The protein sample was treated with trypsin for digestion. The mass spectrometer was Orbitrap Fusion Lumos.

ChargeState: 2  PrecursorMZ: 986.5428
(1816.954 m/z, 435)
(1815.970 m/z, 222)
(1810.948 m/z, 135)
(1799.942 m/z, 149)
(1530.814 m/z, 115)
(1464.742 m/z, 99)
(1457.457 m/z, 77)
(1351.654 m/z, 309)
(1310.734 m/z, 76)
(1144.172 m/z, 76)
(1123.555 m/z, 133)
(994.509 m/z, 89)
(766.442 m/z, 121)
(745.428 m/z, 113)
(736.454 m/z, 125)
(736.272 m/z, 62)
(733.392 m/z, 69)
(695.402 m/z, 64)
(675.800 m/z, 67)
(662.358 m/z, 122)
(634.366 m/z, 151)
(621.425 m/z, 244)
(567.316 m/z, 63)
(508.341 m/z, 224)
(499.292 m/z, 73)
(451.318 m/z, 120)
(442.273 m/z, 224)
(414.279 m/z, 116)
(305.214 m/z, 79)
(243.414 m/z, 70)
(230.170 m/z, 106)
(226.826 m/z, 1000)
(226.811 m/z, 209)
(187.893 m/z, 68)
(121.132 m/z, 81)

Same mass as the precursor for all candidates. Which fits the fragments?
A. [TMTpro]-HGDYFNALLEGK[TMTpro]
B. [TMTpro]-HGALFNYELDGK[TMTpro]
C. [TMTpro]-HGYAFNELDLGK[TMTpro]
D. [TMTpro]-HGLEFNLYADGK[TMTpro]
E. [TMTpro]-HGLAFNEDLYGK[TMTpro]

C; [TMTpro]-HGYAFNELDLGK[TMTpro]. Matched b and y ions stand at 6 for A, 7 for B, 14 for C, 6 for D and 6 for E.

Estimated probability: 99%
Assigned peaks:
451.318,y1
508.341,y2
621.425,y3
736.454,y4
1310.734,y9
1530.814,y11
442.273,b1
499.292,b2
662.358,b3
733.392,b4
994.509,b6
1123.555,b7
1351.654,b9
1464.742,b10
414.279,a1
634.366,a3
305.214,intact tag